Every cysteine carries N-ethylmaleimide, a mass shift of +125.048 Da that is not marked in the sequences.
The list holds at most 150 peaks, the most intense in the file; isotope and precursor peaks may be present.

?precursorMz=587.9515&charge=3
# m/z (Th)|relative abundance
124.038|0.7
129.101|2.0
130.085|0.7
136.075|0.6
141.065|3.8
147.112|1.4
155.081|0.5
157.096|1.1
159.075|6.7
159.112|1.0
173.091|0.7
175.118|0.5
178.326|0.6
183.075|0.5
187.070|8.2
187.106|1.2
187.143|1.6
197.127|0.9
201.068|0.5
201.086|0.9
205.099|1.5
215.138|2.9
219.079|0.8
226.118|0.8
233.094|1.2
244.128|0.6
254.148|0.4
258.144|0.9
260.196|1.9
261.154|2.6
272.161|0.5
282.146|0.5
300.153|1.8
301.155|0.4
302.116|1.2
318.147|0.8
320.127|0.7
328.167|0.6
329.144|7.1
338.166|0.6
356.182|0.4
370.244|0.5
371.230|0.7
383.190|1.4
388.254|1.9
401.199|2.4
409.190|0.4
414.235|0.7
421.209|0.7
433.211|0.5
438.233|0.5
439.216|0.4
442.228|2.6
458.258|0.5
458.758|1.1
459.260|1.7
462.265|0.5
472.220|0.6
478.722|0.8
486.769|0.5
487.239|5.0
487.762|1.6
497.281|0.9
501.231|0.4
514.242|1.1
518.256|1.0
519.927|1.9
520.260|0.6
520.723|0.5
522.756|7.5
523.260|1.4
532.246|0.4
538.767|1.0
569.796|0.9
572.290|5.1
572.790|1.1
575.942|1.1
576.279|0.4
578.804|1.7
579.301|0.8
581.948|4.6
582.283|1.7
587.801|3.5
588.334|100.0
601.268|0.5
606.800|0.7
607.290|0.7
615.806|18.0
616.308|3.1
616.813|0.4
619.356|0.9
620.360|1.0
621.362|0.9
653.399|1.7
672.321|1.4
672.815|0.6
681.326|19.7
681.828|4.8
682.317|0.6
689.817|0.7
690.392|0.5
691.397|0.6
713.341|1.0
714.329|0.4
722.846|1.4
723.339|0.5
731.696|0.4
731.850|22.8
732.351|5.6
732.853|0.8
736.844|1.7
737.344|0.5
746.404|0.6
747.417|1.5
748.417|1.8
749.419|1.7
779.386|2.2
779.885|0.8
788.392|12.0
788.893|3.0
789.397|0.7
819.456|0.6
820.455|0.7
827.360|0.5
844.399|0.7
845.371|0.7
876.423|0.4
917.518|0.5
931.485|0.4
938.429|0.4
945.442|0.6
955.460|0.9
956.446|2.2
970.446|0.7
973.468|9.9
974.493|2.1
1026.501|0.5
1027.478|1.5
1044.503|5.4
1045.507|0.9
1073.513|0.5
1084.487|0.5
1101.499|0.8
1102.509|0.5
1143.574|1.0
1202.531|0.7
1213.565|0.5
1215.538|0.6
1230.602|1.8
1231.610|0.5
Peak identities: 147.11 y1; 261.15 y2; 518.26 y4; 876.42 y7; 487.24 y8^2; 1044.50 y9; 522.76 y9^2; 1143.57 y10; 572.29 y10^2; 1230.60 y11; 615.81 y11^2; 681.33 y12^2; 731.85 y13^2; 788.39 y14^2; 187.07 b2; 300.15 b3; 401.20 b4; 532.25 b5; 973.47 b10; 129.10 y1-H2O; 130.09 y1-NH3; 244.13 y2-NH3; 501.23 y4-NH3; 956.45 y8-NH3; 478.72 y8-NH3^2; 1026.50 y9-H2O; 1027.48 y9-NH3; 606.80 y11-H2O^2; 607.29 y11-NH3^2; 672.32 y12-H2O^2; 722.85 y13-H2O^2; 779.39 y14-H2O^2; 844.40 y15-NH3^2; 282.15 b3-H2O; 383.19 b4-H2O; 601.27 b6-H2O; 955.46 b10-H2O; 159.08 a2; 272.16 a3; 581.95 p-H2O^3; 159.11 int(SV-CO); 187.11 int(SV); 187.14 int(LT-CO); 197.13 int(LT-H2O); 201.07 int(MS-H2O); 205.10 int(TM-CO); 215.14 int(LT); 219.08 int(MS); 233.09 int(TM); 258.14 int(SVA); 302.12 int(TMS-H2O); 318.15 int(MSV); 320.13 int(TMS); 433.21 int(LTMS); 301.16 b3 13C; 523.26 y9^2 13C; 572.79 y10^2 13C; 582.28 p-H2O^3 13C; 616.31 y11^2 13C; 616.81 y11^2 13C2; 681.83 y12^2 13C; 732.35 y13^2 13C; 732.85 y13^2 13C2; 779.89 y14-H2O^2 13C; 788.89 y14^2 13C; 789.40 y14^2 13C2; 1045.51 y9 13C; 1231.61 y11 13C
Candidate: GELTMSVAPSRDQENK
Certainty: 0.99
Other contenders: none found
Modified residues: none | Formula: C71H120N22O28S | Theoretical neutral mass: 1760.8363 Da | Precursor mass error: -2.1 ppm | Explained intensity: 52% | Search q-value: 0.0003 | Stretches of unproven order: G1-E2, R11-D12, Q13-E14

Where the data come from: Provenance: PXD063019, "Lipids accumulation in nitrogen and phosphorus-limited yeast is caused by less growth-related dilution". Organisms in this study: Yarrowia lipolytica and Rhodotorula toruloides. Sample details: strain: IFO0880; material: cells; method: label-free data-dependent acquisition, Orbitrap Fusion Lumos. Proteins were proteolysed with trypsin. Fragmentation mode: HCD.